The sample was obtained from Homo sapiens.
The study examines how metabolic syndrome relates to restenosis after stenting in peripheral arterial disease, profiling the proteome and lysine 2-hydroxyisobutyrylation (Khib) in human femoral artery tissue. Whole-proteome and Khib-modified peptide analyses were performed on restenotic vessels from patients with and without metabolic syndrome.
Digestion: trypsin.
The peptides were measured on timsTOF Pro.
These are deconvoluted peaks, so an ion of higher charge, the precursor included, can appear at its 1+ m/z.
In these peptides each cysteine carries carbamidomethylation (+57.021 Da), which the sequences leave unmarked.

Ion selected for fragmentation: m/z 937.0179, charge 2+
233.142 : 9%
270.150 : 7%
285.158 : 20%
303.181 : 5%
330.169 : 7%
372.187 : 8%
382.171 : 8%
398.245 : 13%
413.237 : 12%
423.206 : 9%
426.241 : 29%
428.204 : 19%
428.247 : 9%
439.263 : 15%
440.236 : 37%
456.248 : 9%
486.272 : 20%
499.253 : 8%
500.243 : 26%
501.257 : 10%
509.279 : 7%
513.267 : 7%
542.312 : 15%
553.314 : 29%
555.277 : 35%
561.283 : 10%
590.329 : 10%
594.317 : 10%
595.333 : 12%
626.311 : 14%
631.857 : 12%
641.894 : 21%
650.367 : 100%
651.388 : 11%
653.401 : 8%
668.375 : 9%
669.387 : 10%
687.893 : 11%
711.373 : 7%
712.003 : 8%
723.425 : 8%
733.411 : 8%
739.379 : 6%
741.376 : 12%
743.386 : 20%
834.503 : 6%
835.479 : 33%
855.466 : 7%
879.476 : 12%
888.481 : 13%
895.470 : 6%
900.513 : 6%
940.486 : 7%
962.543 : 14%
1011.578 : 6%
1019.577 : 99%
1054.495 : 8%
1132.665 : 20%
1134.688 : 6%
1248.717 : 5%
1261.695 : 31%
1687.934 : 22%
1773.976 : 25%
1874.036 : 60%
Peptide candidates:
#1 VSPSGALEIGQALPIHAGR [near certain]
Modifications: none; Elemental formula: C82H137N25O25; Precursor mass error: -0.3 ppm; Explained intensity: 44%; From protein: Hemicentin-2 (HMCN2, Q8NDA2); Species: Homo sapiens; Residues whose order the peaks leave open: S2-G5, A12-L13, A17-R19
Peak annotations: 303.181 y3; 413.237 LEIG internal; 423.206 y4-NH3; 440.236 y4; 499.253 b6; 553.314 y5; 555.277 PSGALE internal; 594.317 b7-H2O; 650.367 y6; 687.893 y13^2; 723.425 y14^2; 741.376 b8; 834.503 y8; 962.543 y9; 1019.577 y10; 1132.665 y11; 1261.695 y12; 1773.976 y18